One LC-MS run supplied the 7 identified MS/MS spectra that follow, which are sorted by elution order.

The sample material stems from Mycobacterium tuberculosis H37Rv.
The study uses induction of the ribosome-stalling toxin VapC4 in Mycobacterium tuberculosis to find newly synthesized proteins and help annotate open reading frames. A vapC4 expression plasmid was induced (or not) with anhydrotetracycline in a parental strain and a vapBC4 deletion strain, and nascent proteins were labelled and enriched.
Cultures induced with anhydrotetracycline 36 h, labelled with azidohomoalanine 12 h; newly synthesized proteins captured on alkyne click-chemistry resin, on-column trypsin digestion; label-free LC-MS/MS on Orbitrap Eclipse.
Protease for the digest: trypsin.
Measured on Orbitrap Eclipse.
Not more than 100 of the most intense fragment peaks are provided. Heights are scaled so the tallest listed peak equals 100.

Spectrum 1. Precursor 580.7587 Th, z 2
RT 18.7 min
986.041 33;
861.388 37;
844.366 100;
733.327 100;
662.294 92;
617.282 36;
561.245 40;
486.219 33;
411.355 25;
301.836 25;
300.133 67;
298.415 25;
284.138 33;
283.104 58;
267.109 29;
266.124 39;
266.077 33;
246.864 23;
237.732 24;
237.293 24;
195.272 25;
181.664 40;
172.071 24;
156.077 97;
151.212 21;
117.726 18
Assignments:
- y1, 156.077
- b2, 172.071
- y2-H2O, 266.124
- y2-NH3, 267.109
- b3-NH3, 283.104
- y2, 284.138
- b3, 300.133
- y8-H2O²⁺, 486.219
- y4, 561.245
- y5, 662.294
- y6, 733.327
- y7-NH3, 844.366
- y7, 861.388
Sequences that fit:
1. NGQQATNYQH: 0.99
Mods: none
Measured neutral mass: 1159.503 Da

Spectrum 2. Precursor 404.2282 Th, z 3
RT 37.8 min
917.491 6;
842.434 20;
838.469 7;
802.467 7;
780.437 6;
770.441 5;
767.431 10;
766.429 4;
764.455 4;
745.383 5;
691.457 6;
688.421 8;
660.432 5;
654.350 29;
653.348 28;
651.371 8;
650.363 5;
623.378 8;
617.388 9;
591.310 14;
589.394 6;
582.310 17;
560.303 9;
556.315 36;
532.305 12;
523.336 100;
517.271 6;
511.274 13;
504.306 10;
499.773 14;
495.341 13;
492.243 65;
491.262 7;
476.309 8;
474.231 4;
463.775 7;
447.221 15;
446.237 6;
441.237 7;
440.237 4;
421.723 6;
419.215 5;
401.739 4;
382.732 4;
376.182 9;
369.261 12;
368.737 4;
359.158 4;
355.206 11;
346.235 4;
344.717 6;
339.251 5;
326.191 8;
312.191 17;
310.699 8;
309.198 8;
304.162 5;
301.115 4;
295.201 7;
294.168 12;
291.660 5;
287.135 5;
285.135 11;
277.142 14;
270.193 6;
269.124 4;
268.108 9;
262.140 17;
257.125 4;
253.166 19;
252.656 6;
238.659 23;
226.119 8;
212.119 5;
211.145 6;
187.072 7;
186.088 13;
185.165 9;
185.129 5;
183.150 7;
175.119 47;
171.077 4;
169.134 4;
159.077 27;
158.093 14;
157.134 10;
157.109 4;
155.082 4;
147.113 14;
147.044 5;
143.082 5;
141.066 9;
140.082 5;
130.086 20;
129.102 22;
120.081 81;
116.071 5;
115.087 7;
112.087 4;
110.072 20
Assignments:
- imm H, 110.072
- imm R-NH3, 112.087
- imm F, 120.081
- y1-H2O, 129.102
- y1-NH3, 130.086
- y1, 147.113
- b3-H2O²⁺, 212.119
- y2, 262.140
- b2, 285.135
- b5²⁺, 326.191
- y9³⁺, 355.206
- y3-NH3, 359.158
- y3, 376.182
- b6²⁺, 382.732
- b3, 441.237
- y4, 447.221
- y8²⁺, 463.775
- internal HRPI, 504.306
- y9²⁺, 532.305
- y5, 560.303
- a5, 623.378
- b5, 651.371
- b6, 764.455
- y7, 770.441
Sequences that fit:
1. FHRPILANDK: 0.99
Mods: none
Organism: Mycobacterium tuberculosis
Measured neutral mass: 1209.663 Da
Likely also present: DANAAIAAAQHR (3+, m/z 403.54): y1 175.119, b2 187.072, b3 301.115, y3 440.237, y4 511.274, y5 582.310, y6 653.348, y7 766.429

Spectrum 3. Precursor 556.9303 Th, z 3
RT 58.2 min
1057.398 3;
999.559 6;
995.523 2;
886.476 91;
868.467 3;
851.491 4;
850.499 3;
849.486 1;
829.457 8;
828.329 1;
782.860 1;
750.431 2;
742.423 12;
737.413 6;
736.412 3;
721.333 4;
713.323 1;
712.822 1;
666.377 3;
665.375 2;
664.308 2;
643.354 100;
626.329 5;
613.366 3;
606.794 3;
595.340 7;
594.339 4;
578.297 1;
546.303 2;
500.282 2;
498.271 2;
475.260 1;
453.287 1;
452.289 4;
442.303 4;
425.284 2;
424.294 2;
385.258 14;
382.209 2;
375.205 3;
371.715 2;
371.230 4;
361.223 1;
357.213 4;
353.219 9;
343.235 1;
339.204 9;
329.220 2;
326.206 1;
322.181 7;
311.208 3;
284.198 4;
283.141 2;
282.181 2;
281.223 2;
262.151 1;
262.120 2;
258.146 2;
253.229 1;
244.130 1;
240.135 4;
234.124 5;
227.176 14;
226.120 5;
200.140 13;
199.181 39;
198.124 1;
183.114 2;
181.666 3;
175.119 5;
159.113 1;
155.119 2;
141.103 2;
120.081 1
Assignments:
- y1, 175.119
- a2, 200.140
- y3, 385.258
- y9²⁺, 498.271
- y4, 500.282
- y11²⁺, 606.794
- y5, 613.366
- y12²⁺, 664.308
- y13-NH3²⁺, 712.822
- y13-NH3²⁺ 13C, 713.323
- y13²⁺, 721.333
- y6, 750.431
- y9, 995.523
Sequences that fit:
1. NINDGC(+57.02)GSTHLDPLR: 0.90
Mods: carbamidomethylation on C6
Organism: Mycobacterium tuberculosis
Measured neutral mass: 1667.769 Da
Likely also present: LLGSVPANVSR (2+, m/z 556.83): b2 227.176, y2 262.151, b3 284.198, b4 371.230, y4 475.260, y5 546.303, y6 643.354, y7 742.423, y8 829.457, y9 886.476, y10 999.559

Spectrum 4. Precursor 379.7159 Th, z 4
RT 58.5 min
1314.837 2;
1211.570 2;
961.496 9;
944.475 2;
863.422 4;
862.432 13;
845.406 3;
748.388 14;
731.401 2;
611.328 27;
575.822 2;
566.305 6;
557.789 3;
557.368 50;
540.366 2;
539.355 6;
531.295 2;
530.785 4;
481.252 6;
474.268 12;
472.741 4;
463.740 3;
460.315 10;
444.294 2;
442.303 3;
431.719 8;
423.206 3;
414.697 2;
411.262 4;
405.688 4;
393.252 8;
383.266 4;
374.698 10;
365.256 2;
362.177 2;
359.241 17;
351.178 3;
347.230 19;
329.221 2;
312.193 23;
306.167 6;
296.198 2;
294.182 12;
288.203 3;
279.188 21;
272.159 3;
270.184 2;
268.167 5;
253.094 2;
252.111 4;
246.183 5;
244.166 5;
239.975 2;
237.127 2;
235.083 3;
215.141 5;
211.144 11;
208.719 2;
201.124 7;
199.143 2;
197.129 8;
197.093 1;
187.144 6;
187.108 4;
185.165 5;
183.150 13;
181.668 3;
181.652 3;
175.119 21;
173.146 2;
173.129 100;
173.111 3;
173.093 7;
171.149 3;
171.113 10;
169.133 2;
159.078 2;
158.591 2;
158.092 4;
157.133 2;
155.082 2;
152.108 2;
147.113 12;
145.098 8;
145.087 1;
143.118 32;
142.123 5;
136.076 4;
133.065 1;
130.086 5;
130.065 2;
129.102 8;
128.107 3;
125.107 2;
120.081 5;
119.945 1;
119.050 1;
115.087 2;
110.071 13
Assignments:
- imm H, 110.071
- a2, 143.118
- y1-NH3, 158.092
- b2, 171.113
- y1, 175.119
- internal AVV, 270.184
- internal TAV, 272.159
- y2, 288.203
- y5²⁺, 306.167
- internal VNH, 351.178
- y3, 359.241
- y6²⁺, 374.698
- y7-NH3²⁺, 423.206
- y7²⁺, 431.719
- y8-NH3²⁺, 472.741
- y4, 474.268
- y8²⁺, 481.252
- y9²⁺, 530.785
- y10-NH3²⁺, 557.789
- y10²⁺, 566.305
- y5, 611.328
- y6, 748.388
- y7-NH3, 845.406
- y7, 862.432
- y8-NH3, 944.475
- y8, 961.496
Sequences that fit:
1. AVLTAVVNHHDALR: 0.99
Mods: none
Organism: Mycobacterium tuberculosis
Measured neutral mass: 1514.834 Da
Likely also present: SLPLTVK (2+, m/z 379.25): y1 147.113, b2 201.124, y2 246.183, y3 347.230, b4 411.262, y4 460.315, y5 557.368

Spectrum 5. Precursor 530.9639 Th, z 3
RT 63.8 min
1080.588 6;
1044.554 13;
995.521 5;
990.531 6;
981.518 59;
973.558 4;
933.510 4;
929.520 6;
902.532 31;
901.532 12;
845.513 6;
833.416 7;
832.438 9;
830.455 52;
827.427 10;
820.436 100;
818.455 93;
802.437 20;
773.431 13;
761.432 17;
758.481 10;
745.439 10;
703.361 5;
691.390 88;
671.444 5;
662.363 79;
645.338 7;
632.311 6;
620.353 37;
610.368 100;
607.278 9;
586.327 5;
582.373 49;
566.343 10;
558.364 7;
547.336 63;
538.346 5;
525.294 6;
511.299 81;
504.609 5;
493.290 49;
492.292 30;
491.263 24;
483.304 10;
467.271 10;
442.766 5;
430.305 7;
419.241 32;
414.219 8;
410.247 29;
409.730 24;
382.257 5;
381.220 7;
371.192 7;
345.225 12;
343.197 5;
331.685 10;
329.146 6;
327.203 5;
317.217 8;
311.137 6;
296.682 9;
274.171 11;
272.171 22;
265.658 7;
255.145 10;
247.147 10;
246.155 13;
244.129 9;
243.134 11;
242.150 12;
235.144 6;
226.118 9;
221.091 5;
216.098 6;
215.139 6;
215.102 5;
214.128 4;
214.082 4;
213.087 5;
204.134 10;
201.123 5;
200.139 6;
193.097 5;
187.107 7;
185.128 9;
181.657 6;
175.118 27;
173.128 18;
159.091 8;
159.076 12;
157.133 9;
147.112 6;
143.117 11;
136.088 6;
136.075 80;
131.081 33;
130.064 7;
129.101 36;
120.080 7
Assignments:
- imm F, 120.080
- imm Y, 136.075
- internal VT-CO, 173.128
- y1, 175.118
- internal VD-CO, 187.107
- internal YG-CO, 193.097
- internal VT, 201.123
- b2, 214.128
- internal VD, 215.102
- internal YG, 221.091
- internal DK, 244.129
- b5-H2O²⁺, 247.147
- y2-NH3, 255.145
- y4-NH3²⁺, 265.658
- y2, 272.171
- y4²⁺, 274.171
- b6-H2O²⁺, 296.682
- y5²⁺, 331.685
- internal VDK, 343.197
- y6²⁺, 381.220
- a4, 382.257
- y7²⁺, 409.730
- b4, 410.247
- y3, 419.241
- a5, 483.304
- y8²⁺, 491.263
- b5-H2O, 493.290
- b5, 511.299
- parent-NH3³⁺, 525.294
- y4, 547.336
- a6, 582.373
- b6, 610.368
- y5-NH3, 645.338
- y5, 662.363
- a7, 745.439
- y6, 761.432
- b7, 773.431
- y7, 818.455
- b8, 830.455
- a9, 901.532
- b9, 929.520
- y8, 981.518
- b10, 1044.554
- y9, 1080.588
Sequences that fit:
1. RGPVTVYGVDKFPR: 0.99
Mods: none
Organism: Mycobacterium tuberculosis
Measured neutral mass: 1589.870 Da
Likely also present: SAGSSIQLLGK (2+, m/z 530.80): y1 147.112, b2 159.076, y2 204.134, b3 216.098, y3 317.217, y4 430.305, y5 558.364, y6 671.444, y7 758.481, y8 845.513, y9 902.532

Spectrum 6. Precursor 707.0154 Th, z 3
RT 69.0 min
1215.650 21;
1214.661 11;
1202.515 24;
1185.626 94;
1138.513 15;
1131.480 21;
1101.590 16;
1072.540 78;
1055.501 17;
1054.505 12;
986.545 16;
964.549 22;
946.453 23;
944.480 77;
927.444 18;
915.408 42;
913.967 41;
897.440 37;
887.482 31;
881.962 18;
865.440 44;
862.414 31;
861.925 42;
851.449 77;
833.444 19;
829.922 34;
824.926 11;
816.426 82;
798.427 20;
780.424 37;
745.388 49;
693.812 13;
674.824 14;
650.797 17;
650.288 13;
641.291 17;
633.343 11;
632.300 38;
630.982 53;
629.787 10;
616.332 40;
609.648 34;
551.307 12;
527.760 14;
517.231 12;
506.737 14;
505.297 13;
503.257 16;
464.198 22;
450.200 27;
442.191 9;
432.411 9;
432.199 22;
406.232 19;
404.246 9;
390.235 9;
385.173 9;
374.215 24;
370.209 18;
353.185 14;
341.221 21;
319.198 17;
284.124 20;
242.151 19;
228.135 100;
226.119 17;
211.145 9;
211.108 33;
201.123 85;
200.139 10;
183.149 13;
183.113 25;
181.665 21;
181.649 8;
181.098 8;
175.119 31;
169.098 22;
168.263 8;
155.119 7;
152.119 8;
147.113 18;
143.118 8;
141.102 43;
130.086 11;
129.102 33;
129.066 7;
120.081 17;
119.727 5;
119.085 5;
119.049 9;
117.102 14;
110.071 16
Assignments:
- imm H, 110.071
- imm F, 120.081
- y1-H2O, 129.102
- y1-NH3, 130.086
- y1, 147.113
- y2-H2O, 200.139
- a2, 201.123
- b2-H2O, 211.108
- internal PAG, 226.119
- y3, 319.198
- y4, 406.232
- y5, 505.297
- y10²⁺, 551.307
- y6-NH3, 616.332
- y18³⁺, 630.982
- y7, 780.424
- y16-CH4SO²⁺, 829.922
- y8-H2O, 833.444
- y16²⁺, 861.925
- y17-CH4SO²⁺, 865.440
- y17²⁺, 897.440
- y9, 964.549
- y11, 1215.650
Sequences that fit:
1. EVPAGGM(+15.99)M(+15.99)VNHLAFQVSTAK: 0.99
Mods: oxidation on M7 and oxidation on M8
Organism: Mycobacterium tuberculosis
Measured neutral mass: 2118.024 Da
Likely also present: VQIQQAIEEAQR (2+, m/z 706.88): y1 175.119, b2 228.135, b3 341.221, y3 374.215, y4 503.257, y5 632.300, y6 745.388, y7 816.426, y8 944.480, y9 1072.540, y10 1185.626

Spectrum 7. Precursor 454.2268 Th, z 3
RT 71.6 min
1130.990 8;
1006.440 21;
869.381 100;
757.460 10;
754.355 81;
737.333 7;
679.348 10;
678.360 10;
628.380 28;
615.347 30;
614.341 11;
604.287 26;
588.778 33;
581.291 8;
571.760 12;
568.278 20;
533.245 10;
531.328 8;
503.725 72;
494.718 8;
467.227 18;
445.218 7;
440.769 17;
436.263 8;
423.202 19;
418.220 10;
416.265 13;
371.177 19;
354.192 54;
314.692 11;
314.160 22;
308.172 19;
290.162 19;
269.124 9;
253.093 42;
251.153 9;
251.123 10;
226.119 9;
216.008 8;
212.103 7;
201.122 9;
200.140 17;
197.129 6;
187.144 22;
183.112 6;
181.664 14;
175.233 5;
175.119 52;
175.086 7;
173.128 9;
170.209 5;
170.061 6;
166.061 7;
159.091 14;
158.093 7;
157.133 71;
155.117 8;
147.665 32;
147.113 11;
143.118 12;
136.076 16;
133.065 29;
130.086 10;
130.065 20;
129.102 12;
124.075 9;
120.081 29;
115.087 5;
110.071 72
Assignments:
- imm H, 110.071
- imm Y, 136.076
- a2, 157.133
- y1-NH3, 158.093
- imm W, 159.091
- y1, 175.119
- internal LH, 251.153
- internal HD, 253.093
- internal GLH, 308.172
- internal GLHD, 423.202
- y3, 467.227
- y7-H2O²⁺, 494.718
- y7²⁺, 503.725
- y4, 568.278
- y9²⁺, 588.778
- y5-NH3, 737.333
- y5, 754.355
- y6, 869.381
- y7, 1006.440
Sequences that fit:
1. ALGLHDWTYER: 0.99
Mods: none
Organism: Mycobacterium tuberculosis
Measured neutral mass: 1359.659 Da